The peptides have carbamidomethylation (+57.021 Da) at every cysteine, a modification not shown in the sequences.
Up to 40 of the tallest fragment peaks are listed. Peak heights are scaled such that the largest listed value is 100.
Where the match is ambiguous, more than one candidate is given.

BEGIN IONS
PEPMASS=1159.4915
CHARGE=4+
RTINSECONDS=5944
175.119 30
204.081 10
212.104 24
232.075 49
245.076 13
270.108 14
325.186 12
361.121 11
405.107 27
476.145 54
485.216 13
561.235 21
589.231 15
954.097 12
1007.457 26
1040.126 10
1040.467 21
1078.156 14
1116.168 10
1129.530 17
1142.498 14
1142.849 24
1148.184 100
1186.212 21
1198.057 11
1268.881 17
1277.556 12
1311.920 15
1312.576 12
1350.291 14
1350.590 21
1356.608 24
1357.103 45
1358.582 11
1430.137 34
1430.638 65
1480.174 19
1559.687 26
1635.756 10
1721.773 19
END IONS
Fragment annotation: 175.119 -> y1 +R, 1277.556 -> y20++, 1356.608 -> y22++ +GT, 1430.137 -> y23++ +F, 1559.687 -> y25++ +CV, 1040.126 -> y25+++, 1721.773 -> y28++ +PNI, 1148.184 -> y28+++, 232.075 -> b2 +AC, 361.121 -> b3 +E, 476.145 -> b4 +D, 589.231 -> b5 +I, 204.081 -> a2, 561.235 -> a5, 212.104 -> int PN, 245.076 -> int ED, 325.186 -> int LPN, 405.107 -> int CED, 485.216 -> int PNIC, 1040.467 -> y25+++ isotope, 1357.103 -> y22++ isotope, 1430.638 -> y23++ isotope
Interpretation: ACEDIDECSLPNICVFGTCHNLP[+15.9949]GLFRCECEIGYELDR - 30% or ACEDIDECSLPNICVFGTCH[+15.9949]NLPGLFRCECEIGYELDR - 5%

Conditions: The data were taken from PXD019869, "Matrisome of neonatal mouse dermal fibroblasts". Organism(s): Mus musculus. The study compares the protein composition of extracellular matrices deposited in vitro by neonatal mouse dermal fibroblasts from wild-type, Spag17 heterozygous and Spag17 knockout mice. Cell-derived matrices were decellularized and analysed by label-free LC-MS/MS proteomics. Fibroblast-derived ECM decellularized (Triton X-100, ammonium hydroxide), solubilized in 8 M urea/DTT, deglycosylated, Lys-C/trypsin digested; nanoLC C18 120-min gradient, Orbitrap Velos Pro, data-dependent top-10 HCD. Experimental condition: material: extracellular matrix deposited by neonatal dermal fibroblasts; genotype: Spag17 heterozygous; extract: decellularized matrix, urea solubilized, deglycosylated, Lys-C/trypsin digest. Digestion of the proteins employed trypsin. The data come from LTQ Orbitrap Velos.